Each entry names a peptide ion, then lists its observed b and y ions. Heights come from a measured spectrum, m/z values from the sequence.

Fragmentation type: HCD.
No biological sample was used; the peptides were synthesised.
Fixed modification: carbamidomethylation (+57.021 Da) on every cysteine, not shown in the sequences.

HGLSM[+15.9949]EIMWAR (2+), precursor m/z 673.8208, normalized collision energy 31
pic 175.1190 intensité 25 (y1)
pic 195.0876 intensité 100 (b2)
pic 246.1561 intensité 11 (y2)
pic 308.1717 intensité 42 (b3)
pic 395.2037 intensité 9 (b4)
pic 432.2354 intensité 12 (y3)
pic 563.2759 intensité 18 (y4)
pic 671.2817 intensité 7 (b6)
pic 676.3599 intensité 25 (y5)
pic 784.3658 intensité 8 (b7)
pic 805.4025 intensité 21 (y6)
pic 915.4063 intensité 17 (b8)
pic 952.4379 intensité 7 (y7)
pic 1039.4700 intensité 34 (y8)
pic 1152.5540 intensité 27 (y9)
pic 1172.5227 intensité 3 (b10)
pic 1209.5754 intensité 48 (y10)

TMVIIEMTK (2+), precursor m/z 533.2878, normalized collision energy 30
pic 147.1128 intensité 27 (y1)
pic 233.0954 intensité 69 (b2)
pic 248.1605 intensité 5 (y2)
pic 332.1638 intensité 24 (b3)
pic 379.2010 intensité 12 (y3)
pic 445.2479 intensité 4 (b4)
pic 508.2436 intensité 20 (y4)
pic 621.3276 intensité 43 (y5)
pic 734.4117 intensité 70 (y6)
pic 833.4801 intensité 100 (y7)
pic 964.5206 intensité 3 (y8)

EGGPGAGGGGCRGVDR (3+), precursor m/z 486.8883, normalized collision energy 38
pic 175.1190 intensité 28 (y1)
pic 187.0713 intensité 3 (b2)
pic 195.1108 intensité 1 (y3(2+))
pic 244.0928 intensité 1 (b3)
pic 290.1459 intensité 2 (y2)
pic 389.2143 intensité 1 (y3)
pic 410.1982 intensité 2 (y7(2+))
pic 438.7089 intensité 3 (y8(2+))
pic 446.2358 intensité 8 (y4)
pic 467.2196 intensité 10 (y9(2+))
pic 495.7303 intensité 86 (y10(2+))
pic 531.2489 intensité 41 (y11(2+))
pic 559.7596 intensité 100 (y12(2+))
pic 608.2860 intensité 14 (y13(2+))
pic 636.7968 intensité 7 (y14(2+))
pic 665.3075 intensité 7 (y15(2+))

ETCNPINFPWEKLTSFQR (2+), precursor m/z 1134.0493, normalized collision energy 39
pic 175.1190 intensité 25 (y1)
pic 537.2780 intensité 20 (y4)
pic 602.2239 intensité 7 (b5)
pic 638.3256 intensité 25 (y5)
pic 646.3433 intensité 9 (y10(2+))
pic 751.4097 intensité 23 (y6)
pic 829.3509 intensité 7 (b7)
pic 879.5047 intensité 35 (y7)
pic 1008.5472 intensité 20 (y8)
pic 1194.6266 intensité 13 (y9)
pic 1291.6793 intensité 100 (y10)
pic 1438.7478 intensité 39 (y11)
pic 1552.7906 intensité 29 (y12)
pic 1762.9275 intensité 17 (y14)